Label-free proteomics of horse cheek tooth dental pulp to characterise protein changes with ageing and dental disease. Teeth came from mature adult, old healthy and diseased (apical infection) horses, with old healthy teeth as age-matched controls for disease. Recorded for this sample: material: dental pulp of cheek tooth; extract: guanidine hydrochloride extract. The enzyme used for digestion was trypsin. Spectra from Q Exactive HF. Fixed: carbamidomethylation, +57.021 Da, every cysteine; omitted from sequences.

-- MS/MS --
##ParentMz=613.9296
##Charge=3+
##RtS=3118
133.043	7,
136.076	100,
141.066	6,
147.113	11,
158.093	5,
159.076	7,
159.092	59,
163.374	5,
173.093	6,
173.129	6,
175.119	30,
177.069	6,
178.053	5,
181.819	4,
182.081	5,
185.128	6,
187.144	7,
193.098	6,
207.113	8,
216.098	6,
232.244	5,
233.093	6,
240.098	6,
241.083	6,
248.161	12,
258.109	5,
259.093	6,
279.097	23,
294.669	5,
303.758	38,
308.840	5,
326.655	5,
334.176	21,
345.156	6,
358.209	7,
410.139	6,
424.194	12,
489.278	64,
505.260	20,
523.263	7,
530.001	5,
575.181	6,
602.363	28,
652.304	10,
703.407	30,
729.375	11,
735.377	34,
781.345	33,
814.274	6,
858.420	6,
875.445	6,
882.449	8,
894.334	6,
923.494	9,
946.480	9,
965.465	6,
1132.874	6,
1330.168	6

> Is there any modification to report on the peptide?
No modifications to list.

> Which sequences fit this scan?
YDMMTDCGYTISQVR [99%]

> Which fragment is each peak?
175.119 (y1) | 489.278 (y4) | 602.363 (y5) | 703.407 (y6) | 923.494 (y8) | 781.345 (y13^2+) | 279.097 (b2) | 410.139 (b3) | 158.093 (y1-17) | 216.098 (int SQ) | 133.043 (C(cam) immonium) | 136.076 (Y immonium)

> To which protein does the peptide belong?
Olfactomedin like 3 (OLFML3, A0A5F5PWX1), residues 109 to 123.

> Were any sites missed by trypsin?
Missed cleavages: none.